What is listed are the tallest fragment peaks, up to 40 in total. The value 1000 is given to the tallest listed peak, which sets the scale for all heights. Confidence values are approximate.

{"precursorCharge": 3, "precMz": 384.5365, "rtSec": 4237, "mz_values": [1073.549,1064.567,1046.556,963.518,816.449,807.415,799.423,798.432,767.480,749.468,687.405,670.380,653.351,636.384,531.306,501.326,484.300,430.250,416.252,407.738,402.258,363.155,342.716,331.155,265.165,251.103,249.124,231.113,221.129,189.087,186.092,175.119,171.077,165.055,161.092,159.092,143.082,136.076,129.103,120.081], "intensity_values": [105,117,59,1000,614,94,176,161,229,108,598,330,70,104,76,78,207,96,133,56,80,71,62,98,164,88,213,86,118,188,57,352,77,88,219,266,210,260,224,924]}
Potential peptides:
1. STFEWVARR - 99%
Modified residues: none | Chemical formula: C52H78N16O14 | Theoretical neutral mass: 1150.5883 Da | Bonds covered: 7 of 8 | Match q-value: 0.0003 | From protein: ER degradation-enhancing alpha-mannosidase-like protein 1 (EDEM1, Q92611) | Residues: 323-331 | Organism: Homo sapiens | Order taken from the database: A7-R8
Labelled peaks:
Imm-F: 120.081
Imm-W: 159.092
a2: 161.092
b2-H2O: 171.077
y1: 175.119
b2: 189.087
int(TF-CO): 221.129
int(TF-H2O): 231.113
int(TF): 249.124
y3: 402.258
y4-NH3: 484.300
y4: 501.326
y5-NH3: 670.380
y5: 687.405
y6-H2O: 798.432
y6-NH3: 799.423
y6: 816.449
y7: 963.518
y8-H2O: 1046.556
y8: 1064.567

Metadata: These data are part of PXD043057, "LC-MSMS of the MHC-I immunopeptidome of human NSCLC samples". The sample was prepared from Homo sapiens. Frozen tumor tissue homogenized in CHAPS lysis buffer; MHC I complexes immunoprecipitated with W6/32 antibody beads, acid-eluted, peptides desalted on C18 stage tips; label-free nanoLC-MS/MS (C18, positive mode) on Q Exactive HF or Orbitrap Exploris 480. Sample details: material: lung tumor tissue; clinical group: non-small cell lung carcinoma; extract: MHC class I immunoprecipitation (W6/32), eluted peptides. Enzyme: none (no digestion step).